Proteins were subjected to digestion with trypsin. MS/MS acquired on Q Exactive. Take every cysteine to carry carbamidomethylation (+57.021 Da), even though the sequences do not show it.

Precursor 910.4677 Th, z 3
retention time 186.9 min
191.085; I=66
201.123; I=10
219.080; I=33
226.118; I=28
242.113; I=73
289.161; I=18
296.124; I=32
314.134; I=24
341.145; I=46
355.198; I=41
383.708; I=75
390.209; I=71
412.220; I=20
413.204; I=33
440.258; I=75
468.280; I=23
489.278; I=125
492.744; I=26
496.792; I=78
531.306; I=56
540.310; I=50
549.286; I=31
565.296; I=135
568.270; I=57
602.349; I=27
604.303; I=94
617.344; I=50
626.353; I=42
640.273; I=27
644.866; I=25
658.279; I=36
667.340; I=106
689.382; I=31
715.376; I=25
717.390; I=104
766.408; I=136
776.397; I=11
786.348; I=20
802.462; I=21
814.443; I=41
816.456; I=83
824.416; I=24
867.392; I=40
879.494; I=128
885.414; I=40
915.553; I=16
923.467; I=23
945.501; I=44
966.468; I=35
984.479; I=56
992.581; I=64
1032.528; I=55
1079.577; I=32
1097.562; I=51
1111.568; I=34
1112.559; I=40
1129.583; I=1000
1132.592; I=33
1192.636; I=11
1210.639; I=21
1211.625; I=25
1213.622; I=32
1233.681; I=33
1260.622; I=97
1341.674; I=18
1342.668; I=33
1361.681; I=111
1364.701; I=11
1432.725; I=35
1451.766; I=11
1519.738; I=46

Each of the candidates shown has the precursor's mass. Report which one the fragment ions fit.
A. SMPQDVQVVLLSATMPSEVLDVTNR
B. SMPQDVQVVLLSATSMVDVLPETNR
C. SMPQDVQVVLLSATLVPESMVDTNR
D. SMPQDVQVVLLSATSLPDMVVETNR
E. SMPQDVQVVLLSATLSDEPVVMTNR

It's A: SMPQDVQVVLLSATMPSEVLDVTNR.

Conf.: 0.99
Annotation: 191.085 [a2+] | 201.123 [internal LS] | 219.080 [b2+] | 226.118 [internal PQ] | 289.161 [y2+] | 296.124 [internal PSE-H2O] | 314.134 [internal PSE] | 341.145 [internal PQD] | 390.209 [y3+] | 413.204 [internal PSEV] | 489.278 [y4+] | 565.296 [y10++] | 568.270 [internal PQDVQ] | 604.303 [y5+] | 640.273 [b6-H2O+] | 658.279 [b6+] | 667.340 [internal PQDVQV] | 717.390 [y6+] | 786.348 [b7+] | 816.456 [y7+] | 867.392 [b8-H2O+] | 885.414 [b8+] | 945.501 [y8+] | 966.468 [b9-H2O+] | 984.479 [b9+] | 1032.528 [y9+] | 1097.562 [b10+] | 1111.568 [y10-H2O+] | 1112.559 [y10-NH3+] | 1129.583 [y10+] | 1192.636 [b11-H2O+] | 1210.639 [b11+] | 1260.622 [y11+] | 1361.681 [y12+] | 1451.766 [b14-H2O+] | 1519.738 [y14+]